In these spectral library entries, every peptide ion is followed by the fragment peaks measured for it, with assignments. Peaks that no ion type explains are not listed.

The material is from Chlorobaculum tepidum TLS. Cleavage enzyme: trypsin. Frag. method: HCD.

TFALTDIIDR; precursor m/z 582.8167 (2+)
185.128 <3> [int. AL]
219.113 <3> [int. FA]
221.128 <100> [a(2)]
249.124 <42> [b(2)]
320.161 <28> [b(3)]
357.691 <3> [y(6)-H2O²⁺]
385.221 <5> [y(3)-H2O]
403.230 <4> [y(3)]
516.314 <18> [y(4)]
631.340 <16> [y(5)]
732.389 <44> [y(6)]
845.473 <39> [y(7)]
898.497 <4> [y(8)-H2O]
916.510 <89> [y(8)]
Confidence: confident, 99%